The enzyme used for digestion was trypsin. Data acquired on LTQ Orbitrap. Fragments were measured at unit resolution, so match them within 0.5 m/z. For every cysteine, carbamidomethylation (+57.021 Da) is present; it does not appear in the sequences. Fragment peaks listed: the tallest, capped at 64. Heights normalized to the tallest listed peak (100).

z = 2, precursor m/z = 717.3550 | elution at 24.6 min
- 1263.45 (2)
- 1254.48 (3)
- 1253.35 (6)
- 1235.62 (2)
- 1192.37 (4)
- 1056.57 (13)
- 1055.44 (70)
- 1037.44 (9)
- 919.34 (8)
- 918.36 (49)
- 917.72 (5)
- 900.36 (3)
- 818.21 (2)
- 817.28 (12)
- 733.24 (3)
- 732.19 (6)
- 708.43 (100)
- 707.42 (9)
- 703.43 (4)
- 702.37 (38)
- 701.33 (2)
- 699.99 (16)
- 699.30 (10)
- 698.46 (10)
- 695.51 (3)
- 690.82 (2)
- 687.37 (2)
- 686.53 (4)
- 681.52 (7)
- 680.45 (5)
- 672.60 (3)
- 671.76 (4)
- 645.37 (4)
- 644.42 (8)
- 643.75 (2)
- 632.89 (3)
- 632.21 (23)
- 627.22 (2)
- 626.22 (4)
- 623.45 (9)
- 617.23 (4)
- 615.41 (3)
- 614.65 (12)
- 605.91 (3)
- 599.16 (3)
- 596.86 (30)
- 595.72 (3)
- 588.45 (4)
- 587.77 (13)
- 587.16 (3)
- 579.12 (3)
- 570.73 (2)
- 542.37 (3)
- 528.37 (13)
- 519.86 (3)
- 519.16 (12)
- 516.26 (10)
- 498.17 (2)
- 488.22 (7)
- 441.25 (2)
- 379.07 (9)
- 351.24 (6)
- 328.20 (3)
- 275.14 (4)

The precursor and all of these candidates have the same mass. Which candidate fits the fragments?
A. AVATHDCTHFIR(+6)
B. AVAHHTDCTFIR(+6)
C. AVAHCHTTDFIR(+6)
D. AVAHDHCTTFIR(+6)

B

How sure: firm, 99%
Fragment ions: 351.24 a(4); 379.07 b(4); 441.25 y(3); 488.22 a(5); 498.17 b(5)-H2O; 516.26 b(5); 519.16 y(8)-H2O++; 528.37 y(8)++; 542.37 y(4); 587.77 y(9)-H2O++; 596.86 y(9)++; 599.16 b(6)-H2O; 617.23 b(6); 623.45 y(10)-H2O++; 632.21 y(10)++; 702.37 y(5); 703.43 y(5) isotope; 708.43 precursor-H2O++; 732.19 b(7); 733.24 b(7) isotope; 817.28 y(6); 818.21 y(6) isotope; 900.36 y(7)-H2O; 918.36 y(7); 919.34 y(7) isotope; 1037.44 y(8)-H2O; 1055.44 y(8); 1056.57 y(8) isotope; 1192.37 y(9); 1235.62 b(11)-H2O; 1253.35 b(11); 1254.48 b(11) isotope; 1263.45 y(10)